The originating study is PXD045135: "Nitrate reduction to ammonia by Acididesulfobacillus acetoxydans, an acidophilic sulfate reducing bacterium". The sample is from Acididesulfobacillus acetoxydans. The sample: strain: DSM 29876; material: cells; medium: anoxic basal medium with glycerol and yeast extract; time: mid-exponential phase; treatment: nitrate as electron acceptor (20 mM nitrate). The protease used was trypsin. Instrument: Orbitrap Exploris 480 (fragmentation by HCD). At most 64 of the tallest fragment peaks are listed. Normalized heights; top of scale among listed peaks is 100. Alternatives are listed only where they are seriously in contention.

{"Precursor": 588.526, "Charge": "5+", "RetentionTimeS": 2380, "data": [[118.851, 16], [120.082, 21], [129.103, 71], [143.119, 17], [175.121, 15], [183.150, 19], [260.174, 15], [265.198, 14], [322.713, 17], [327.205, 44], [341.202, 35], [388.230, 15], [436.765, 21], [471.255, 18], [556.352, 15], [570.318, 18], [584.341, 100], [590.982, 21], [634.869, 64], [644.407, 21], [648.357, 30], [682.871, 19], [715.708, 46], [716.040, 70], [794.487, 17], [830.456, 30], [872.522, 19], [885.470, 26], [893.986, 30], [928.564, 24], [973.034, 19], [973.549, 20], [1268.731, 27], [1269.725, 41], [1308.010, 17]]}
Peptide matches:
- VDKGLAPLSDGVQMMKPIADLDDLLKR (prob. 90%)
Modifications: none; Share of listed intensity explained: 60%; Bonds covered: 10 of 26; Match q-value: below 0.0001; Taxon: Acididesulfobacillus acetoxydans
Assigned peaks:
y1 175.121
y4²⁺ 265.198
y5²⁺ 322.713
b7²⁺ 341.202
y7²⁺ 436.765
a6 556.352
b6 584.341
y11²⁺ 634.869
y5 644.407
y17³⁺ 648.357
y19³⁺ 715.708
y19³⁺ isotope 716.040
b8 794.487
y7 872.522
y15-NH3²⁺ 885.470
y15²⁺ 893.986
y11 1268.731
y11 isotope 1269.725